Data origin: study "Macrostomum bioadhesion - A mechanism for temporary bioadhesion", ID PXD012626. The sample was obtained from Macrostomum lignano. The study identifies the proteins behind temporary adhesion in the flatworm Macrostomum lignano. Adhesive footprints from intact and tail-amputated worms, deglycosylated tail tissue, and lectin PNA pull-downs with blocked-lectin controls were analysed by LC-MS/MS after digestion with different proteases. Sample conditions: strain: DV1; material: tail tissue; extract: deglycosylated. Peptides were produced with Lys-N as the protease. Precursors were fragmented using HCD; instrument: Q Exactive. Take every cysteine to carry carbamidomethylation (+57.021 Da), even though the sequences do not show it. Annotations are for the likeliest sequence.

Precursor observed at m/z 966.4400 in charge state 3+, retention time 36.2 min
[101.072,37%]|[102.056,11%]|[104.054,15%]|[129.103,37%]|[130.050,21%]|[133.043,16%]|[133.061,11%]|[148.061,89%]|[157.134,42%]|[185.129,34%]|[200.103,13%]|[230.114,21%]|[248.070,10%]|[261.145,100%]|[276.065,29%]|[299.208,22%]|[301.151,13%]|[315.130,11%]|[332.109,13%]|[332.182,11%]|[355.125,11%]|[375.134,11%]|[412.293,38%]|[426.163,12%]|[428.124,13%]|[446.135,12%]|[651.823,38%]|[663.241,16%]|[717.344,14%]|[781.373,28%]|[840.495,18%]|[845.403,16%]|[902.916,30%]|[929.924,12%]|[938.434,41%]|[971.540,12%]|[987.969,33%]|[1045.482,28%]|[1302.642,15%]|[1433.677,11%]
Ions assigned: 148.061 = y1, 261.145 = y2, 332.182 = y3, 299.208 = b3, 412.293 = b4, 840.495 = b8, 971.540 = b9, 1302.642 = b12, 651.823 = b12++, 1433.677 = b13, 717.344 = b13++, 781.373 = b14++, 845.403 = b15++, 902.916 = b16++, 938.434 = b17++, 987.969 = b18++, 1045.482 = b19++, 130.050 = y1-H2O, 929.924 = b17-NH3++, 157.134 = int AL-CO, 185.129 = int AL, 200.103 = int QA, 230.114 = int TQ, 248.070 = int CS, 276.065 = int DC, 301.151 = int TQA, 315.130 = int QDA, 332.109 = int SED, 375.134 = int DMQ, 101.072 = imm. Q, 102.056 = imm. E, 104.054 = imm. M, 133.043 = imm. C(cam)
Shortlist:
#1 KAVIKNADMSEDMQQDAVDCSTQALE: confident, 99%
Calculated mass: 2896.2889 Da | Error: +3.2 ppm | Cleavages seen: 15 of 25 | Observed mass: 2896.298 Da | Residues whose order the peaks leave open: K1-V3, K5-D8, S10-D12, C20-Q23